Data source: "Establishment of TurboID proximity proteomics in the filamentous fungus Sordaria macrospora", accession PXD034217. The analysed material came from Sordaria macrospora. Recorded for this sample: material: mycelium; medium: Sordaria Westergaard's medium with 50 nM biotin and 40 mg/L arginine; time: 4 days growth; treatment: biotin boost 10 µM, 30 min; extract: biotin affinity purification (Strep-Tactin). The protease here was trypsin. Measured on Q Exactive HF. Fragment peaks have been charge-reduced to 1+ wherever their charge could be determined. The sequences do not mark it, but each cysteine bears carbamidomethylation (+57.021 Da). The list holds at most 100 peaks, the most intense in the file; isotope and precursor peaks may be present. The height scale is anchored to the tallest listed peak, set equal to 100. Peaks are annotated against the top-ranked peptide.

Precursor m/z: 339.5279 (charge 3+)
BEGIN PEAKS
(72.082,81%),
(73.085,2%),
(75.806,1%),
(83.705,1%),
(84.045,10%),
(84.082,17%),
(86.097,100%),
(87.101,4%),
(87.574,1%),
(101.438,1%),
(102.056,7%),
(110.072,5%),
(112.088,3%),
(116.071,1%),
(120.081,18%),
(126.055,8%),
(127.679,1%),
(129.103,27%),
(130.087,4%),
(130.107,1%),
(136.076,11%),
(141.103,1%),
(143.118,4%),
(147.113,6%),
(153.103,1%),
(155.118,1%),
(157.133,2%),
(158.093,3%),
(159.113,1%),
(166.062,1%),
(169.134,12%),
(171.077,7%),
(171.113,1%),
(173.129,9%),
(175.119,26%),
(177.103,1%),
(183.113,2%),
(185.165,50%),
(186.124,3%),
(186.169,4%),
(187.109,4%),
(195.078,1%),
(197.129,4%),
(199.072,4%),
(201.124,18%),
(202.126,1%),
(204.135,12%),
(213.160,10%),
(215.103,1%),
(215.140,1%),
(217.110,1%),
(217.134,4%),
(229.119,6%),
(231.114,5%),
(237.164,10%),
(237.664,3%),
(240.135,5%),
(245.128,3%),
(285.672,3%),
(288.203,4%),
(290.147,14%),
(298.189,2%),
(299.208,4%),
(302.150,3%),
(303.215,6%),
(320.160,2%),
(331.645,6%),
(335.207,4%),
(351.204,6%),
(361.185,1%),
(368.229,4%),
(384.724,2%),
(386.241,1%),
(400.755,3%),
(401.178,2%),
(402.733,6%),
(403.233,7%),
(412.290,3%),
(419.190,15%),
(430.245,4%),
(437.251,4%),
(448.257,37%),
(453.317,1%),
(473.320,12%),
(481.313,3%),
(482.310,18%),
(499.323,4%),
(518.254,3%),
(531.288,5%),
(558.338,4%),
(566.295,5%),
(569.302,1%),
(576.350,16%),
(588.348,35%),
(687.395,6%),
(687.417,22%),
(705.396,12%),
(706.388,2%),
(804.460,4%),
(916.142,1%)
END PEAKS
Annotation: 72.08 -> V immonium | 73.09 -> V immonium M+1 | 84.05 -> E-H2O immonium | 84.08 -> K-NH3 immonium | 86.10 -> L/I immonium | 87.10 -> L/I immonium M+1 | 102.06 -> E immonium | 112.09 -> R-NH3 immonium | 141.10 -> b3-H2O++ | 158.09 -> y1-NH3 | 175.12 -> y1 | 186.12 -> b2 | 290.15 -> y2 | 299.21 -> b3 | 401.18 -> y3-H2O | 412.29 -> b4 | 419.19 -> y3 | 481.31 -> b5-H2O | 499.32 -> b5 | 518.25 -> y4
First choice: KGLLSVEDR (prob. 0.99)
Mods: none
Precursor mass error: -4.3 ppm
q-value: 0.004
From protein: Aminopeptidase (SMACR_00380, A0A8S8ZP02)
Residues: 660-668
Species: Sordaria macrospora
Order not fixed by the main ion series: K1-G2